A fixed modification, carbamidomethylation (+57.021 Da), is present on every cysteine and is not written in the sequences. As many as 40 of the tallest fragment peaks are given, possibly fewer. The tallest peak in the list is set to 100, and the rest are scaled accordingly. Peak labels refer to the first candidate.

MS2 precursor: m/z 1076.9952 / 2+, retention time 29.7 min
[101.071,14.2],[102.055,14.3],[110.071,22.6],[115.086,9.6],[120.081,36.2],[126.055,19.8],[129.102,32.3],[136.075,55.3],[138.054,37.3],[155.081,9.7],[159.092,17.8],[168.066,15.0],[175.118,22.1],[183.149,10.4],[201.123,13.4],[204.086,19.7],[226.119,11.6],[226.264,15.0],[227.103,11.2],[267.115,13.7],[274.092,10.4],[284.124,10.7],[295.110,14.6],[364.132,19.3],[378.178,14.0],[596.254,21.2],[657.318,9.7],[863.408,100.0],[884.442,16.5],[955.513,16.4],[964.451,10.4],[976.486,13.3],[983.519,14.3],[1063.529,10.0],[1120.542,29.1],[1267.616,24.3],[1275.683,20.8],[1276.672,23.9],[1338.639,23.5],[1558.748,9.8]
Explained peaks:
378.178,y3 +CAK
596.254,y5 +SM
863.408,y8 +PGL
976.486,y9 +L
1063.529,y10 +S
1120.542,y11 +G
1267.616,y12 +F
1338.639,y13 +A
1558.748,y15 +GY
295.110,b2 +MY
129.102,y1-H2O
201.123,y2-NH3
364.132,b3-H2O
267.115,a2
155.081,int. PG
120.081,imm(F)
136.075,imm(Y)
ID: MYSVNGYAFGSLPGLSMCAK
Estimated confidence: confident, 99%
Other candidates: none
Modified residues: only the fixed ones
Precursor error: -1.5 ppm
Intensity explained: 54%
Bonds covered: 10 of 19
Measured neutral mass: 2151.976 Da
Order not shown by the fragments: M1-Y2, S3-N5, G6-Y7, P13-L15, S16-M17, C18-K20

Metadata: Protease for the digest: trypsin. Instrument: Orbitrap Exploris 480.